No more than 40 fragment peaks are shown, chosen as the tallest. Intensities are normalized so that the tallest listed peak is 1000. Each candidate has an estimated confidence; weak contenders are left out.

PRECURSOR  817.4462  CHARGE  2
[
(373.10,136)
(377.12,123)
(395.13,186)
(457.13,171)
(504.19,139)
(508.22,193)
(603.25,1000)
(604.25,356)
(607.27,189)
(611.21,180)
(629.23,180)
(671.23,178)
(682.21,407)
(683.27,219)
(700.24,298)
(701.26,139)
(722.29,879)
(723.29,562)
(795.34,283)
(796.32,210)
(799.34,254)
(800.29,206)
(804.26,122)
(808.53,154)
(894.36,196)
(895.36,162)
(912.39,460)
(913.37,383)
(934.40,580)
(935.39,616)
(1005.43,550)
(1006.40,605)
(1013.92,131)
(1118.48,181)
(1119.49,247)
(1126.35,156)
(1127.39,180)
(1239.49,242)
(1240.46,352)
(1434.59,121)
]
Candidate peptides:
1) SLADELALVDVLEDK(+4) (99%)
Chemical formula: C71H116[2H]4N16O27
Error: +1.1 ppm
Intensity explained: 48%
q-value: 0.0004
From protein: L-lactate dehydrogenase B chain (LDHB, P07195)
Position in protein: 44-58
Species: Homo sapiens
Neutral mass: 1632.878 Da
Stretches of unproven order: S1-E5, L8-V9, E13-K15
Peak annotations:
[
(373.10,136) unassigned
(377.12,123) y3-H2O
(395.13,186) y3
(457.13,171) unassigned
(504.19,139) unassigned
(508.22,193) y4
(603.25,1000) unassigned
(604.25,356) unassigned
(607.27,189) y5
(611.21,180) b6-H2O
(629.23,180) b6
(671.23,178) unassigned
(682.21,407) b7-H2O or y12²⁺
(683.27,219) unassigned
(700.24,298) b7
(701.26,139) b7+i
(722.29,879) y6
(723.29,562) unassigned
(795.34,283) b8-H2O
(796.32,210) unassigned
(799.34,254) unassigned
(800.29,206) unassigned
(804.26,122) y7-NH3
(808.53,154) p-H2O²⁺
(894.36,196) b9-H2O
(895.36,162) unassigned
(912.39,460) b9
(913.37,383) unassigned
(934.40,580) y8
(935.39,616) unassigned
(1005.43,550) y9
(1006.40,605) unassigned
(1013.92,131) unassigned
(1118.48,181) y10
(1119.49,247) unassigned
(1126.35,156) b11
(1127.39,180) unassigned
(1239.49,242) b12
(1240.46,352) unassigned
(1434.59,121) unassigned
]

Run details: The sample was obtained from Homo sapiens. Recorded for this sample: strain: 293T; material: cell lysate; extract: streptavidin affinity purification. Proteins were proteolysed with trypsin. The measurements were made on LTQ Orbitrap Velos. Fragment m/z values are accurate only to about 0.5.